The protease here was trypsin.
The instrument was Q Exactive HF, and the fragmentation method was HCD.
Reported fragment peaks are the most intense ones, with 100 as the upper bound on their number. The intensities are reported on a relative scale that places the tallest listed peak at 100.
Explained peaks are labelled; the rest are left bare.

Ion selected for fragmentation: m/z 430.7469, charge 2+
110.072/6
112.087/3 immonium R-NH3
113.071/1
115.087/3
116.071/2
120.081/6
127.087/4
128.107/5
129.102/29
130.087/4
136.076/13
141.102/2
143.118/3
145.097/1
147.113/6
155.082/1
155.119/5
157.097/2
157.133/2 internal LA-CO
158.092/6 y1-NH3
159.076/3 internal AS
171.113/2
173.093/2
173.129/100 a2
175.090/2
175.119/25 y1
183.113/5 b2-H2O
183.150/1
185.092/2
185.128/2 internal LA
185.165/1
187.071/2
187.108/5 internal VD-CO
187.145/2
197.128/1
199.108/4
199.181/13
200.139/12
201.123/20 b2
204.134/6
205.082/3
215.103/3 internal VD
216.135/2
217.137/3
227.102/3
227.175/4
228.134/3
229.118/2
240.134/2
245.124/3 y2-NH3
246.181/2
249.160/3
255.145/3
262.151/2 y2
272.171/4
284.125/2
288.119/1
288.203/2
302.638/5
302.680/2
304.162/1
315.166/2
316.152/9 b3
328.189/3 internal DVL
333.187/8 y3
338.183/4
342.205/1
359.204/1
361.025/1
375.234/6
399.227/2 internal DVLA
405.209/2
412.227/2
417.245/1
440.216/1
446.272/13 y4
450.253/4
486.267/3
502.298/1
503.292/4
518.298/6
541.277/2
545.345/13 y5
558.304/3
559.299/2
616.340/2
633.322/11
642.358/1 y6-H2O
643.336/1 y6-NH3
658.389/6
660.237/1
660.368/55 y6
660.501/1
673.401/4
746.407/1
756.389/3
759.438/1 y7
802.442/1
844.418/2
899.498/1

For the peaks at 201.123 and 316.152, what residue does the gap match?
Here the gap is 115.029, a match for aspartate (D) with its residue mass of 115.027.

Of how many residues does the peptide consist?
It contains 8 residues.

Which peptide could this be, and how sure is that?
* TVDVLASR	confident, 99%